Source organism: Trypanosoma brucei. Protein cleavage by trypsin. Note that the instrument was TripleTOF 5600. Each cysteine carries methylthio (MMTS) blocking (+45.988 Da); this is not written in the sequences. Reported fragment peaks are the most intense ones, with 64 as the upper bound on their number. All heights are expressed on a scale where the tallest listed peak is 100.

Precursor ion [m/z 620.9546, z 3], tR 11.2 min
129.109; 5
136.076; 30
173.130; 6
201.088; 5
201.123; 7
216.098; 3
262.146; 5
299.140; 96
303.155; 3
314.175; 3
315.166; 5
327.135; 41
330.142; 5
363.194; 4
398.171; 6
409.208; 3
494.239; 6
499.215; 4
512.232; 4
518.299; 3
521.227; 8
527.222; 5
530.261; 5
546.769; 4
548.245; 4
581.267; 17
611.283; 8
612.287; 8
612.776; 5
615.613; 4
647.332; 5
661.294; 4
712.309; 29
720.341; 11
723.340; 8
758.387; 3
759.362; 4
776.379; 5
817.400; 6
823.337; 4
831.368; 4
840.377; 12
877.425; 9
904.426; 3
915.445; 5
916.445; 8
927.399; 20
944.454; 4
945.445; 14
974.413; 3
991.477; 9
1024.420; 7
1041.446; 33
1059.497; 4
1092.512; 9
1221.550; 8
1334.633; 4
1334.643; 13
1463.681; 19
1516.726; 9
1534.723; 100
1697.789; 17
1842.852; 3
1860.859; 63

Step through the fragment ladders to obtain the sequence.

The neutral mass of the precursor (m/z 620.9546, 3+) is 1859.842 Da.

The y series goes from the C-terminus, and its starting value is water plus a proton (19.018):
y 518.299: +499.281 = a gap that this step does not resolve
y 647.332: +129.033 = E
y 776.379: +129.047 = E
y 877.425: +101.046 = T
y 991.477: +114.052 = N
y 1092.512: +101.035 = T
y 1221.550: +129.038 = E
y 1334.643: +113.093 = L/I
y 1463.681: +129.038 = E
y 1534.723: +71.042 = A
y 1697.789: +163.066 = Y
Gap from the last y ion to MH+: 163.06 = Y

Start at 1.007 (a proton) and follow the b series from the N-terminus:
b2 327.135: +326.128 = possibly Y + Y
b3 398.171: +71.036 = A
b4 527.222: +129.051 = E

So far the sequence reads YYAELETNTEE<gap 499.281>, with masses in place of the unread parts. L = Leu or Ile.

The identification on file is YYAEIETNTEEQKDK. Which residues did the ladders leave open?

QKDK weighs 499.275, for the gap of 499.281.
The whole peptide comes to 1859.843 Da, against 1859.842 measured.

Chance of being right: 99%
Assigned peaks: 136.076: Y immonium, 201.088: internal AE, 216.098: internal TN, 299.140: a(2), 315.166: y(5)-H2O^2+, 327.135: b(2), 398.171: b(3), 499.215: a(4), 518.299: y(4), 527.222: b(4), 546.769: y(9)^2+, 611.283: y(10)^2+, 647.332: y(5), 723.340: y(12)-H2O^2+, 759.362: y(6)-NH3, 776.379: y(6), 840.377: y(14)-H2O^2+, 877.425: y(7), 991.477: y(8), 1092.512: y(9), 1221.550: y(10), 1334.643: y(11), 1463.681: y(12), 1516.726: y(13)-H2O, 1534.723: y(13), 1697.789: y(14), 1860.859: prec